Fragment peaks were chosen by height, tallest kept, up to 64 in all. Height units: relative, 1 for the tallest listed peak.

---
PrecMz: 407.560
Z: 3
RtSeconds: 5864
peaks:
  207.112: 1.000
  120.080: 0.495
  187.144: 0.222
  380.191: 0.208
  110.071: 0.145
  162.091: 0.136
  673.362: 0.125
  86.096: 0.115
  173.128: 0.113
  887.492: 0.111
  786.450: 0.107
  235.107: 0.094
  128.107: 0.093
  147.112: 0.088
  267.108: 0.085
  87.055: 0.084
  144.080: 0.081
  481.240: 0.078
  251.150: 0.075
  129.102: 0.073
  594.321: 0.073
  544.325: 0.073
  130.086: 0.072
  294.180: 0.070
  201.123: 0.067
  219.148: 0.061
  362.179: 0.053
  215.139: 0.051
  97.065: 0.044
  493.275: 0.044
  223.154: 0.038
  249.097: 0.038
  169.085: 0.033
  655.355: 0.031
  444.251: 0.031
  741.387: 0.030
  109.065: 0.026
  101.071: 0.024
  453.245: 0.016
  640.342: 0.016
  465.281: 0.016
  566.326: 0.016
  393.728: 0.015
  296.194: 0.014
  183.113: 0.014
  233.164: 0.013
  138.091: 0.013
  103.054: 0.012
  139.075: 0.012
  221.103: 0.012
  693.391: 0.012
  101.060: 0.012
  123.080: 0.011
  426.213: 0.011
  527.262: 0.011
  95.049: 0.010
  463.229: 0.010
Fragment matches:
ion	m/z
y1 +K	147.11
y2 +F	294.18
y4 +HL	544.33
y5 +E	673.36
y6 +L	786.45
y6^2	393.73
y7 +T	887.49
y7^2	444.25
b2 +SF	235.11
y1-H2O	129.10
y1-NH3	130.09
y5-H2O	655.36
a2	207.11
internal VT-CO	173.13
internal VT-H2O	183.11
internal TL-CO	187.14
internal VT	201.12
internal TL	215.14
internal HL-CO	223.15
internal EH-H2O	249.10
internal HL	251.15
internal EH	267.11
internal LEH-H2O	362.18
internal LEH	380.19
internal TLEH	481.24
internal LEHL	493.28
internal EHLF	527.26
imm(L/I)	86.10
imm(H)	110.07
imm(F)	120.08
Putative peptide: SFVTLEHLFK
Assignment confidence: firm, 99%
Other candidates: none
Modifications: none
Elemental formula: C59H89N13O15
Calculated mass: 1219.6601 Da
Matched intensity: 81%
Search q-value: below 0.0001
Source protein: FLAD1 (MEDL_49640, A0A8S3U0L2)
Protein's organism: Mytilus edulis
Precursor neutral mass: 1219.658 Da
Order taken from the database: S1-F2, H7-L8

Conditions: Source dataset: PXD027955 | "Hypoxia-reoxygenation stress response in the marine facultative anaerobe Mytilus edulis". Organism: Mytilus edulis. The study tests how isolated mitochondria of the blue mussel respond to acute hypoxia-reoxygenation stress (10 min anoxia then 15 min reoxygenation) compared with normoxic controls. Enriched mitochondrial phosphoproteins were analysed by label-free LC-MS/MS in five biological replicates per condition. Sample details: material: digestive gland mitochondria; extract: phosphoprotein enrichment; treatment: normoxic control. The digesting enzyme was trypsin. The measurements were made on Q Exactive.